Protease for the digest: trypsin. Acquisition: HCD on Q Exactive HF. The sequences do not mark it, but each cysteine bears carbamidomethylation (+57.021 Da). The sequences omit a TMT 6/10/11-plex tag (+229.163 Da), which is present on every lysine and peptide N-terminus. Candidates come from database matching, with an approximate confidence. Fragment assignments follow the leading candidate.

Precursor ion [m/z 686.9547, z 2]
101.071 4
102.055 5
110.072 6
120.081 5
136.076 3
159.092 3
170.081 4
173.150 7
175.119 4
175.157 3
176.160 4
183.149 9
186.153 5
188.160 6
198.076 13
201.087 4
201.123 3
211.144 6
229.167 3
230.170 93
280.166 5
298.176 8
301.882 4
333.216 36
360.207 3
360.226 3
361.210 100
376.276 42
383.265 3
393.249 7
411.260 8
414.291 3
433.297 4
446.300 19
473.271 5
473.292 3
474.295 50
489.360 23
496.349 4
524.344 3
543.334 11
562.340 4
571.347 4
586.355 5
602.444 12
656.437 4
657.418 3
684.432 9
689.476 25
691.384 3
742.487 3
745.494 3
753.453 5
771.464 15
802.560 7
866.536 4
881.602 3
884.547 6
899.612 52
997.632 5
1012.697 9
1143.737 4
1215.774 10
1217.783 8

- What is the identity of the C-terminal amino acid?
  Lysine, written K.

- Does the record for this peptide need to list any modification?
  No, nothing to report.

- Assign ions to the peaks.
  y1 +K 376.276 | y2 +L 489.360 | y3 +L 602.444 | y4 +S 689.476 | y5 +L 802.560 | y6 +P 899.612 | y7 +L 1012.697 | b1 +M 361.210 | b2 +L 474.295 | b3 +P 571.347 | b4 +L 684.432 | b5 +S 771.464 | b6 +L 884.547 | b7 +L 997.632 | y6-18 881.602 | b5-18 753.453 | b6-18 866.536 | a1 333.216 | a2 446.300 | a4 656.437 | internal LP-28 183.149 | internal LS 201.123 | internal LP 211.144 | internal PLS-18 280.166 | internal PLS 298.176 | internal LPLS 411.260 | internal PLSLL 524.344 | cleaved tag 230.170

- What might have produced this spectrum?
  MLPLSLLK, 99%

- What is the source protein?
  U6 snRNA-associated Sm-like protein LSm4 (Lsm4, Q9QXA5), residues 1 to 8.

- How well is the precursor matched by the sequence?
  The calculated value is m/z 686.9537, and the resulting error is +1.4 ppm.

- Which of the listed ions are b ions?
  b1, b2, b3, b4, b5, b6 and b7.

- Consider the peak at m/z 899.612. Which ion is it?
  m/z 899.612 is labelled y6, which refers to the last 6 residues (PLSLLK), charge 1+.